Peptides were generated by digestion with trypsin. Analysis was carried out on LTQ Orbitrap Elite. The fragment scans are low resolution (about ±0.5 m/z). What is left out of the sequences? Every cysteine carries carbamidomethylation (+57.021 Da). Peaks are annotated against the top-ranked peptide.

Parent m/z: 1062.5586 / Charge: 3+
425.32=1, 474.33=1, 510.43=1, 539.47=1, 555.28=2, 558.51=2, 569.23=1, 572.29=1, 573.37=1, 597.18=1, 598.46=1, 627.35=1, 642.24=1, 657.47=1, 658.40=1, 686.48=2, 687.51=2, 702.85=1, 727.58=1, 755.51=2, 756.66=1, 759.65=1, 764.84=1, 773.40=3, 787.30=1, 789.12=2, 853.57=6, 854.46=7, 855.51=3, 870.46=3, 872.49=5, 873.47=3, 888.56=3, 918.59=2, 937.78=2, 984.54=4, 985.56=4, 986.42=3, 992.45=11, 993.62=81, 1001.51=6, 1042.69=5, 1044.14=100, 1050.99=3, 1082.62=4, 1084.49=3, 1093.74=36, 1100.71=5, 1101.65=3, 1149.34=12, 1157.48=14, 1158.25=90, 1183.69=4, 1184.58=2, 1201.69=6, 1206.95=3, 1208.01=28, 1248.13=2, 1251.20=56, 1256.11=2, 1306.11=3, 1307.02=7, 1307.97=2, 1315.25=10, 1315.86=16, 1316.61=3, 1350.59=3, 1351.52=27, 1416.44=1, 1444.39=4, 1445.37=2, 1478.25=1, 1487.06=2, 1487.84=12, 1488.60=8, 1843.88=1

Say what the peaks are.
657.47: y5; 853.57: y7; 1042.69: y9; 1157.48: y20(2+); 1315.25: y23(2+); 686.48: b7; 773.40: b8; 872.49: b9; 1001.51: b10; 1100.71: b11; 1201.69: b12; 1149.34: y20-17(2+); 755.51: b8-18; 854.46: b9-18; 1082.62: b11-18; 1183.69: b12-18; 756.66: b8-18 13C; 855.51: b9-18 13C; 873.47: b9 13C; 1101.65: b11 13C; 1184.58: b12-18 13C

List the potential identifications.
IVSGEAESVEVTPENLQDFVGK[Label:2H(4)]PVFTVER[Label:13C(6)]
Match confidence: 99%
Close rivals: none in contention

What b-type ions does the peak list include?
b7, b8, b9, b10, b11 and b12.

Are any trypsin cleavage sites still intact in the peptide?
The peptide contains none.